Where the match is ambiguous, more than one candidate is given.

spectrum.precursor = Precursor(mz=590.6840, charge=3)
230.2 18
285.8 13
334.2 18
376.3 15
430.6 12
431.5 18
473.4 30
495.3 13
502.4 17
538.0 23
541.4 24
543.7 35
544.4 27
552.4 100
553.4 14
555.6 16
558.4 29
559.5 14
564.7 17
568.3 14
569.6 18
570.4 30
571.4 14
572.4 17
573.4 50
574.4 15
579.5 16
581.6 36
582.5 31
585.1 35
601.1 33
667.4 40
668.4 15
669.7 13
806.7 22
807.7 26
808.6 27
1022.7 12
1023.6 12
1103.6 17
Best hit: (tmt)-K(tmt)ESGENPPPK(tmt) (confidence 99%)
Mods: a TMT 6/10/11-plex tag on the N-terminus, a TMT 6/10/11-plex tag on K1 and a TMT 6/10/11-plex tag on K10
Formula: C70[13C]12H135N16[15N]3O23
Precursor mass error: +0.6 ppm
Share of listed intensity explained: 41%
Backbone bonds with an ion: 6 of 9
Organism: Homo sapiens
Neutral mass: 1769.030 Da
Order not shown by the fragments: K1-G4
Fragment assignments:
230.2 18 ?
285.8 13 y3^2
334.2 18 y4^2
376.3 15 y1
430.6 12 b4^2
431.5 18 ?
473.4 30 y2
495.3 13 b5^2
502.4 17 ?
538.0 23 ?
541.4 24 ?
543.7 35 ?
544.4 27 ?
552.4 100 b6^2 or y3-18
553.4 14 ?
555.6 16 ?
558.4 29 ?
559.5 14 ?
564.7 17 ?
568.3 14 ?
569.6 18 ?
570.4 30 y3
571.4 14 y3 M+1
572.4 17 ?
573.4 50 ?
574.4 15 ?
579.5 16 ?
581.6 36 ?
582.5 31 ?
585.1 35 parent-18^3
601.1 33 b7^2
667.4 40 y4
668.4 15 y4 M+1
669.7 13 ?
806.7 22 ?
807.7 26 ?
808.6 27 ?
1022.7 12 ?
1023.6 12 ?
1103.6 17 b6

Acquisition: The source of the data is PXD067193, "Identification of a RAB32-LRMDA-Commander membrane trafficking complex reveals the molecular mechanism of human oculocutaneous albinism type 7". The origin of the sample is Homo sapiens. Sample details: material: GFP-trap pulldown from cultured cells; treatment: GFP-trap pull-down; method: TMT 10plex, high-pH fractionated, SPS-MS3, Proteome Discoverer result file. The proteins underwent trypsin digestion. The method of fragmentation was CID. MS2 resolution: low (0.5 m/z tolerance).